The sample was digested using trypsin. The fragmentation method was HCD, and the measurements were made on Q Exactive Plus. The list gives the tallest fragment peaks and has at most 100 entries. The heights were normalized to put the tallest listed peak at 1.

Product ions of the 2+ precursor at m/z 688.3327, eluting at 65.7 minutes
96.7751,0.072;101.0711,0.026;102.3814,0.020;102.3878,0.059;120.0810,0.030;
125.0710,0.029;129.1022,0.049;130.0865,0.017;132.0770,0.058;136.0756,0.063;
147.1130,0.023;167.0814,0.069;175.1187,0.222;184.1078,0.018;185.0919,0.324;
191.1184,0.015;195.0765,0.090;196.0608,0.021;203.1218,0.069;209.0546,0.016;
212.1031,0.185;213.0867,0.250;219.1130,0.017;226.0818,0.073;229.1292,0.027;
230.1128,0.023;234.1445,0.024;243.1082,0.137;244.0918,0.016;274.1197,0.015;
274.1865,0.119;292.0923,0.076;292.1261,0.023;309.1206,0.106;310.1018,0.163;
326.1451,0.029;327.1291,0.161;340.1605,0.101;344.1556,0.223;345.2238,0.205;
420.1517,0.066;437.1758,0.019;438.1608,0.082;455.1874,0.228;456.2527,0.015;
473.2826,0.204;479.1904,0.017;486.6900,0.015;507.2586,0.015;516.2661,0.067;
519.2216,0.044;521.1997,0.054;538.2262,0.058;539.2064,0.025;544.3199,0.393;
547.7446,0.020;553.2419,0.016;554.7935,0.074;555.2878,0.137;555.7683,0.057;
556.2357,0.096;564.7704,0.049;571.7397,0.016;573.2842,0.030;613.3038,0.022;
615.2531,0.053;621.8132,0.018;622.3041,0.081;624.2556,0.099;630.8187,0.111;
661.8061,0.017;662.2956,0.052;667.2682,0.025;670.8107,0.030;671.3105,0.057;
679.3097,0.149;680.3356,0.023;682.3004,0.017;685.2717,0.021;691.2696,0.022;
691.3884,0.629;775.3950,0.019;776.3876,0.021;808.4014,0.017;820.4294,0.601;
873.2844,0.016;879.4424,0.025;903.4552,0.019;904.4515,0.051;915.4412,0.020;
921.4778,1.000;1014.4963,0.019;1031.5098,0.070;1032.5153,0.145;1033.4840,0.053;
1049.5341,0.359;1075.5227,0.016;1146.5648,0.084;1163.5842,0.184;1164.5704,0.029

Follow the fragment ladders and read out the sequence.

The 2+ precursor ion, m/z 688.3327, has neutral mass 1374.651 Da.

y ladder, read from the C-terminal end, beginning with water plus a proton (19.018):
y1 175.1187: +156.1009 = R
y2 274.1865: +99.0678 = V
y3 345.2238: +71.0373 = A
y4 473.2826: +128.0588 = Q
y5 544.3199: +71.0373 = A
y6 691.3884: +147.0685 = F
y7 820.4294: +129.0410 = E
y8 921.4778: +101.0484 = T
y9 1049.5341: +128.0563 = Q
y10 1163.5842: +114.0501 = N
Step from the final y ion to the whole peptide (MH+): 212.07 = possibly D + P

b fragments, read from the N-terminus, starting with one proton (1.007):
b2 213.0867: +212.0794 = possibly D + P
b3 327.1291: +114.0424 = N
b4 455.1874: +128.0583 = Q
b5 556.2357: +101.0483 = T
b6 685.2717: +129.0360 = E

Sequence with mass gaps: [212.0794 Da]NQTEFAQAVR.

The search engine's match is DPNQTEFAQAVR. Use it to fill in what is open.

212.0794 = DP (calculated 212.080)
Its calculated mass is 1374.653 Da, and the precursor gives 1374.651.

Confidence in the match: 99%
Fragment annotation: 175.1187 [y1 +R], 274.1865 [y2 +V], 345.2238 [y3 +A], 473.2826 [y4 +Q], 544.3199 [y5 +A], 691.3884 [y6 +F], 820.4294 [y7 +E], 921.4778 [y8 +T], 1049.5341 [y9 +Q], 1163.5842 [y10 +N], 630.8187 [y11++ +P], 213.0867 [b2 +DP], 327.1291 [b3 +N], 455.1874 [b4 +Q], 556.2357 [b5 +T], 685.2717 [b6 +E], 456.2527 [y4-NH3], 904.4515 [y8-NH3], 1032.5153 [y9-NH3], 516.2661 [y9-H2O++], 573.2842 [y10-H2O++], 621.8132 [y11-H2O++], 622.3041 [y11-NH3++], 195.0765 [b2-H2O], 309.1206 [b3-H2O], 310.1018 [b3-NH3], 437.1758 [b4-H2O], 438.1608 [b4-NH3], 538.2262 [b5-H2O], 539.2064 [b5-NH3], 667.2682 [b6-H2O], 185.0919 [a2], 184.1078 [internal PN-CO], 191.1184 [internal FA-CO], 212.1031 [internal PN], 219.1130 [internal FA], 230.1128 [internal QT], 243.1082 [internal NQ], 326.1451 [internal NQT-H2O], 340.1605 [internal PNQ], 344.1556 [internal NQT], 101.0711 [Imm-Q], 120.0810 [Imm-F]